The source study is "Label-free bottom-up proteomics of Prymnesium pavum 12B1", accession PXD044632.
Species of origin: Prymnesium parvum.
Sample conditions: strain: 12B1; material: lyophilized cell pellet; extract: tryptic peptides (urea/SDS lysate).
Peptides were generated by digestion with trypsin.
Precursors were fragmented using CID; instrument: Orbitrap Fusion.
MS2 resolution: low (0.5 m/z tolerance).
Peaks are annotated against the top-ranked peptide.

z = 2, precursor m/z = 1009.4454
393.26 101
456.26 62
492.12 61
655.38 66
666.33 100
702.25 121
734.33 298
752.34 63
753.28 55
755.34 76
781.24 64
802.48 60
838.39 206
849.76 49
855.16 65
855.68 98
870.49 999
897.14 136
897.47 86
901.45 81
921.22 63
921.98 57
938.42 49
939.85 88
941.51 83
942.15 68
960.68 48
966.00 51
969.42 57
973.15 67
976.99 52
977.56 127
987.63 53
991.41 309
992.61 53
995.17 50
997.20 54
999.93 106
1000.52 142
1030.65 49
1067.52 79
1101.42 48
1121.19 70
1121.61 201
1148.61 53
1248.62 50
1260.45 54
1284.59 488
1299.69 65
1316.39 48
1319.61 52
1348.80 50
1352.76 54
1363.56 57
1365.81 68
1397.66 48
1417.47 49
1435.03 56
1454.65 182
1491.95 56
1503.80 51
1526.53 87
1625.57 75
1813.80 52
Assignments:
393.26,y3
492.12,y4
655.38,y5
802.48,y6
1121.61,y9
1284.59,y10
1397.66,y11
1454.65,y12
870.49,y15(2+)
734.33,b7
897.14,b8
1101.42,b10
1363.56,b12
1526.53,b13
1000.52,precursor-18(2+)
Putative peptide: YDPSTGIYGM(+15.99)DFYVVM(+15.99)K
Estimated confidence: high
Formula: C92H132N18O29S2
Monoisotopic mass: 2016.8849 Da
Mass error: -4.3 ppm
Intensity explained: 45%
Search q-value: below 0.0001
Taxon: Prymnesium parvum
Measured neutral mass: 2016.876 Da